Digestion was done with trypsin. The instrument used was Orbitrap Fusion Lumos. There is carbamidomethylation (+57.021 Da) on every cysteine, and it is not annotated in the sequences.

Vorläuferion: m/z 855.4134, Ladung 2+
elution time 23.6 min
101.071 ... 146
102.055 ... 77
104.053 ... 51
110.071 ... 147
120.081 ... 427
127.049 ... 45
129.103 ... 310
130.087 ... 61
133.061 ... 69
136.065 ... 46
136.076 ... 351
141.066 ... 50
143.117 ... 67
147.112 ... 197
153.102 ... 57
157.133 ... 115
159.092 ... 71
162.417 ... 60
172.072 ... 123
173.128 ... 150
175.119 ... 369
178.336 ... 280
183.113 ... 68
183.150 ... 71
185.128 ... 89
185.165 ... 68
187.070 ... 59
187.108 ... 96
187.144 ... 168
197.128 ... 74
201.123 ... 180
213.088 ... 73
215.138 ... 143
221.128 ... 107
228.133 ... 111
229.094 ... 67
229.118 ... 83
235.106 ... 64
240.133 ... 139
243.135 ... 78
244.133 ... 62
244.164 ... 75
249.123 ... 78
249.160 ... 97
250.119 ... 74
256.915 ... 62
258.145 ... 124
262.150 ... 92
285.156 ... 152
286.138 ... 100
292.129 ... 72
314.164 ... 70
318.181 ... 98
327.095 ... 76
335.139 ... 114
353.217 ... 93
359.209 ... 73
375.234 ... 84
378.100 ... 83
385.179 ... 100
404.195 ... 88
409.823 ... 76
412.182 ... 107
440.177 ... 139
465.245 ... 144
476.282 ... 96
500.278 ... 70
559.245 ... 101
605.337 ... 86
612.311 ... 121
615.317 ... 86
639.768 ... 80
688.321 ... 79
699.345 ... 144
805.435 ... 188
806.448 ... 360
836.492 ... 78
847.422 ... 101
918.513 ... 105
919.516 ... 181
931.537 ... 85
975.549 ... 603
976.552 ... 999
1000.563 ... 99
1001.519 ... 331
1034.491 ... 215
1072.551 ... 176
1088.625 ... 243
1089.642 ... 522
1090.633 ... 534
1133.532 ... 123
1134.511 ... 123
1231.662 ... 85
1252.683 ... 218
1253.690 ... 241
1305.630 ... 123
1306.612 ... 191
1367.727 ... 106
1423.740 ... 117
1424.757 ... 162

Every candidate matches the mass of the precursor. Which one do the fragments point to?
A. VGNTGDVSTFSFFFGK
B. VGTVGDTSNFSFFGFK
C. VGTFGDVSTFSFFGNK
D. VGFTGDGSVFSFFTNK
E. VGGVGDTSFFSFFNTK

Answer: C
In terms of matched b and y ions, the counts are 1 for A, 2 for B, 7 for C, 2 for D and 1 for E.

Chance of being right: 95%
What each peak is: 120.081 imm(F), 129.103 a_2+, 1034.491 y_9+, 147.112 y_1+, 465.245 y_4+, 699.345 y_6+, 240.133 b_3-H2O+, 258.145 b_3+, 612.311 y_5+, 559.245 b_6-H2O+, 318.181 y_3+, 130.087 y_1-NH3+
Likely interfering peptide: GDIGNYLGLTVETISR [z=2] - 175.119 y_1+, 262.150 y_2+, 286.138 b_3+, 375.234 y_3+, 476.282 y_4+, 805.435 y_7+, 975.549 y_9+, 1088.625 y_10+